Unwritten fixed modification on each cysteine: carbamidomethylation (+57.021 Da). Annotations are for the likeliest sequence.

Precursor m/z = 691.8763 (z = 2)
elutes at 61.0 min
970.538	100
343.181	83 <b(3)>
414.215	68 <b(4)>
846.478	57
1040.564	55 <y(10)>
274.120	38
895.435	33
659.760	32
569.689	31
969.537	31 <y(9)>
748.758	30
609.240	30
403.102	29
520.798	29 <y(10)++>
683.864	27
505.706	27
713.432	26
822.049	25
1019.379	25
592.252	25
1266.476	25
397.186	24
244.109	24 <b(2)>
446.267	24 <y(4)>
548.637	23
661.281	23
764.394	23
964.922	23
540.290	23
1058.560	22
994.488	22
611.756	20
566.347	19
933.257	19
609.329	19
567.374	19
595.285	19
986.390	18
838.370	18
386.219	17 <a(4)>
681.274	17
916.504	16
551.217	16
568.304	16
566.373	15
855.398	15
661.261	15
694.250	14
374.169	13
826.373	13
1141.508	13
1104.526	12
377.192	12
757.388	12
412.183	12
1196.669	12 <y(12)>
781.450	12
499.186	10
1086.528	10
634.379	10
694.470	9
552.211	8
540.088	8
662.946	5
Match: WGVAPSPLETLGR
Posterior probability: 0.90
Modifications: none
Molecular formula: C63H99N17O18
Matched intensity: 22%
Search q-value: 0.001
From protein: Glyoxysomal processing protease, glyoxysomal (CHLRE_12g548200v5, A0A2K3D6D8)
Protein positions: 818-830

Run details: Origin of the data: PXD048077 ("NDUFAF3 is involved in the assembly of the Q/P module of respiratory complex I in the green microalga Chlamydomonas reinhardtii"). The sample material stems from Chlamydomonas reinhardtii. Protein cleavage by trypsin. Instrument used: Q Exactive.